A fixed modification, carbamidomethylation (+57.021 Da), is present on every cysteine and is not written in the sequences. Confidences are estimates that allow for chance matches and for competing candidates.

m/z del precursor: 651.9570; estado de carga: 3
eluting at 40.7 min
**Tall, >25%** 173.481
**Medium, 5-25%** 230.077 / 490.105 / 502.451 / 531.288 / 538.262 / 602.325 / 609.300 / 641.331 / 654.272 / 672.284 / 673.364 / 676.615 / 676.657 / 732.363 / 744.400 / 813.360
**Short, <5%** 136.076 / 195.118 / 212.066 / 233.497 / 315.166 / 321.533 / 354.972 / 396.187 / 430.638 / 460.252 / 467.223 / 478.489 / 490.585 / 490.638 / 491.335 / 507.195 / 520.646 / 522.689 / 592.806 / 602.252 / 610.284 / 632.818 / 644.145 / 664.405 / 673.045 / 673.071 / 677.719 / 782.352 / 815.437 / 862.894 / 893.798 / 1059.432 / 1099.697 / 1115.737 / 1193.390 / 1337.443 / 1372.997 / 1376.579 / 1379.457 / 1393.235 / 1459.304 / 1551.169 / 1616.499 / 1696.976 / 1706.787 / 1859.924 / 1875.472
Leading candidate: DNVNDRTDEYGGSIENR
Confidence: fairly confident, 90%
Mods: none; Chemical formula: C77H120N26O34; Mass error: +1.6 ppm; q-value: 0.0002; Neutral mass: 1952.849 Da; Stretches of unproven order: D1-N2, N4-E9, G11-S13, I14-R17
Peak identities: {"y7": 732.363, "y14++": 813.360, "y4": 531.288, "b2": 230.077, "y15++": 862.894, "imm(Y)": 136.076, "b9": 1059.432, "b2-H2O": 212.066}
Looks chimeric with: ETDSPAAPPSGGAAAAAAQQGK, 3+, precursor 651.65. Ions: y4 460.252, y6 602.325, b7 672.284, y7 673.364, y8 744.400, y9 815.437

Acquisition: Sample origin: Chlamydomonas reinhardtii. The sample: material: soluble secretome of mating gametes; extract: SDS-PAGE gel slice, tryptic digest. For digestion, trypsin was used. Instrument = Orbitrap Fusion; fragmentation = HCD.